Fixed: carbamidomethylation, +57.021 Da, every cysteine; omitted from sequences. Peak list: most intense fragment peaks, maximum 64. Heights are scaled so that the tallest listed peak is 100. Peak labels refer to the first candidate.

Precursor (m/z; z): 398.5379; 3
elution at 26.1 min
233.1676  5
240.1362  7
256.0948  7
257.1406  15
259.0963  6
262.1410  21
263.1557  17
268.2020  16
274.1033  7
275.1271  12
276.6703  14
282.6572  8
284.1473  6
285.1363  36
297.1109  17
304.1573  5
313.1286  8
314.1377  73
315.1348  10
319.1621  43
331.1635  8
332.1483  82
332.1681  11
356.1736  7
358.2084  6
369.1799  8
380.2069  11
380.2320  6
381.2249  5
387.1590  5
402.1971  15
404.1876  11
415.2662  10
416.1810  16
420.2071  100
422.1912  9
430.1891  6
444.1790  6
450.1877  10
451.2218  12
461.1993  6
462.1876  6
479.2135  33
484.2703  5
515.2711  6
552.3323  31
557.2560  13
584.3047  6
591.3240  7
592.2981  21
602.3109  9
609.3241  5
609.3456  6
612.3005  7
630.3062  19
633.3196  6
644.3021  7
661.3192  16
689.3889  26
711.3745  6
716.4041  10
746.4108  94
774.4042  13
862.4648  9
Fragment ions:
256.0948 TGD-H2O internal
257.1406 HF-CO internal
262.1410 y2
274.1033 TGD internal
275.1271 HH internal
285.1363 HF internal
314.1377 b3-H2O
319.1621 y3
331.1635 b6^2
332.1483 b3
358.2084 y7^2
402.1971 y4-H2O
420.2071 y4
422.1912 HHF internal
451.2218 a4
461.1993 b4-H2O
479.2135 b4
584.3047 y6-H2O
592.2981 b5
602.3109 y6
661.3192 b6
746.4108 a7
774.4042 b7
862.4648 y8
Possible peptides: {"GHHFLS(-18.01)ITGDK": "fairly high"}
Formula: C54H80N16O15 | Calculated mass: 1192.5989 Da | Share of listed intensity explained: 63% | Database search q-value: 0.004 | Stretches of unproven order: G1-H3, D10-K11

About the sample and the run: Recorded for this sample: extract: PBS wash with protease inhibitors. The proteins underwent trypsin digestion. Measurements were performed with timsTOF Pro as the instrument.